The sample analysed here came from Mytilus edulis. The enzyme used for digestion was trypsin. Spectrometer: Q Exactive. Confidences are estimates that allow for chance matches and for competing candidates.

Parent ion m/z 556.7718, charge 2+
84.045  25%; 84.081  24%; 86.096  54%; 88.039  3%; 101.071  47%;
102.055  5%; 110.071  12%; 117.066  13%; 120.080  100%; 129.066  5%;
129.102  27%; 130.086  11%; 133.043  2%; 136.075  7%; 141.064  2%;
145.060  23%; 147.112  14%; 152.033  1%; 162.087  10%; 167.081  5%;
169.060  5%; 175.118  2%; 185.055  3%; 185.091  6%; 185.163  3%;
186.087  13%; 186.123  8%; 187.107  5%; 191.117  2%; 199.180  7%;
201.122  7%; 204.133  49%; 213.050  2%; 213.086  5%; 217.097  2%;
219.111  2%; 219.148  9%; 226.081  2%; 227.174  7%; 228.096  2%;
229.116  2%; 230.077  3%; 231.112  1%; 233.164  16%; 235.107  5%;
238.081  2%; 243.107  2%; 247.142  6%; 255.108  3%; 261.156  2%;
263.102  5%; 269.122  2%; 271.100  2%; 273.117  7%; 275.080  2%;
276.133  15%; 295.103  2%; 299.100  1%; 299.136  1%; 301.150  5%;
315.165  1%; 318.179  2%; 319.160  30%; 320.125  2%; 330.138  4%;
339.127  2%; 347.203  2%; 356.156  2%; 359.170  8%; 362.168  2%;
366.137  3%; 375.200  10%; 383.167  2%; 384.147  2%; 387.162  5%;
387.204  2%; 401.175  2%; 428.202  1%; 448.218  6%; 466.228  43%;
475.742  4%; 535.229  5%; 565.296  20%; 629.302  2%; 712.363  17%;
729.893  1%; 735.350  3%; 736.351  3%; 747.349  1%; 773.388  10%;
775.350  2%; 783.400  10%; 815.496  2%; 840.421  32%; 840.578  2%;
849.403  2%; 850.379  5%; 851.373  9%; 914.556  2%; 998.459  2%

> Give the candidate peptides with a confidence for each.
SGQGAFVFDGK
P(correct): 0.99

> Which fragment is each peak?
84.045: immonium Q-NH3, 84.081: immonium K-NH3, 88.039: immonium D, 101.071: immonium Q, 117.066: a2, 120.080: immonium F, 129.066: int(GA), 129.102: y1-H2O, 130.086: y1-NH3, 145.060: b2, 147.112: y1, 186.087: int(GQ), 186.123: y2-H2O, 187.107: y2-NH3, 191.117: int(AF-CO), 204.133: y2, 219.111: int(AF), 219.148: int(FV-CO), 235.107: int(FD-CO), 243.107: int(GQG), 247.142: int(FV), 255.108: b3-H2O, 263.102: int(FD), 273.117: b3, 276.133: int(GAF), 301.150: y3-H2O, 318.179: int(AFV), 319.160: y3, 320.125: int(FDG), 330.138: b4, 362.168: int(VFD), 375.200: int(GAFV), 383.167: b5-H2O, 384.147: b5-NH3, 401.175: b5, 448.218: y4-H2O, 466.228: y4, 475.742: y9-H2O 2+, 565.296: y5, 629.302: b7-H2O, 712.363: y6, 783.400: y7, 840.421: y8

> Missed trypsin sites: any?
No.

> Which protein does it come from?
Citramalyl-CoA lyase, mitochondrial (MEDL_57689, A0A8S3US95), residues 405 to 415.

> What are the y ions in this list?
y1, y2, y3, y4, y5, y6, y7 and y8.

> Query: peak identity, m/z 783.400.
m/z 783.400 is due to y7, that is, the last 7 residues (AFVFDGK), charge 1+.